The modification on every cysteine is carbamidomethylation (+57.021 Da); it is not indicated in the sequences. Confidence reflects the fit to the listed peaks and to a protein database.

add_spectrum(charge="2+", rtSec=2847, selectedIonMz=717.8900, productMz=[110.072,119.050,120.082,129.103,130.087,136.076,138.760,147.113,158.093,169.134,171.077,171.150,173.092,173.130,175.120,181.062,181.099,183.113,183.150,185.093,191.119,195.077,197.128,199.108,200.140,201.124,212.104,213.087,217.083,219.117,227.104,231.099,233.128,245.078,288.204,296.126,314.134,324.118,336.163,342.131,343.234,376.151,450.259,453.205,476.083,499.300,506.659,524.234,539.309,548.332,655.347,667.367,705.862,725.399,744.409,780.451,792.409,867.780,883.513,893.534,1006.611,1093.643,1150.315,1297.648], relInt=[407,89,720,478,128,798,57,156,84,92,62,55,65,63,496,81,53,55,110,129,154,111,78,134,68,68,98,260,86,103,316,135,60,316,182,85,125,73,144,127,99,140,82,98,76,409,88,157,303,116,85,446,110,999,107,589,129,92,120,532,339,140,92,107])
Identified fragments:
immonium H: 110.072
y1-NH3: 158.093
y1: 175.120
a2: 185.093
b2-H2O: 195.077
b2: 213.087
y2: 288.204
a3: 314.134
b3-H2O: 324.118
b3: 342.131
b5-H2O: 524.234
y4: 539.309
y5: 667.367
y6: 780.451
y7: 893.534
y8: 1006.611
y9: 1093.643
Sequence: DPESLLLQHNLR
Reliability: 99%
Modifications: none
Bonds covered: 9 of 11
Protein: Signal transducer and activator of transcription 2 (STAT2, P52630)
Protein's organism: Homo sapiens
Stretches of unproven order: D1-P2, H9-N10

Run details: The sample originates from Homo sapiens. The fragments were produced by HCD.